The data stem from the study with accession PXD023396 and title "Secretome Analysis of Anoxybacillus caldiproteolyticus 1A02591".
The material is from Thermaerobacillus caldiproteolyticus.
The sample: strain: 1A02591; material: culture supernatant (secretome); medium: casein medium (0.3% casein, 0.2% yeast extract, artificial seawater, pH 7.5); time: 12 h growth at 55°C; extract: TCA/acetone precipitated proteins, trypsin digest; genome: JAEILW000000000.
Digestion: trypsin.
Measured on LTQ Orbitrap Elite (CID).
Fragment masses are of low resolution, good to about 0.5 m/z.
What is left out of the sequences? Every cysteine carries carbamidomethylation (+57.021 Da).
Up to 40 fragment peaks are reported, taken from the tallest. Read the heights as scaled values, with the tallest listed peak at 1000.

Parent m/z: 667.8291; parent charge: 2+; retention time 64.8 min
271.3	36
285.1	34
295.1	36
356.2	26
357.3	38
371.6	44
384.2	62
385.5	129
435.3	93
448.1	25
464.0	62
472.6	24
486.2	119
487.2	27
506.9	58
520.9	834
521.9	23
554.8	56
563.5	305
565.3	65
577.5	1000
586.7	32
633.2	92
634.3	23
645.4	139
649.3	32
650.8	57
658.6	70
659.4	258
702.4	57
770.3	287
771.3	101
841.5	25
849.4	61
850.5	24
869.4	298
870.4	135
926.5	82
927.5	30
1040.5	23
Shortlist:
1) AREEFHVGNLY, 0.99
PTMs: none | Molecular formula: C60H87N17O18 | Calculated mass: 1333.6415 Da | Error: +1.6 ppm | Share of listed intensity explained: 69% | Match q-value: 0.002 | Neutral mass: 1333.644 Da | Specificity: one end was not made by the enzyme
Fragment matches:
295.1 y2+
435.3 b7++
448.1 y4-H2O+
486.2 b4+
487.2 b4+ 13C
520.9 b9++
565.3 y5+
577.5 b10++
633.2 b5+
634.3 b5+ 13C
702.4 y6+
770.3 b6+
771.3 b6+ 13C
849.4 y7+
850.5 y7+ 13C
869.4 b7+
870.4 b7+ 13C
926.5 b8+
927.5 b8+ 13C
1040.5 b9+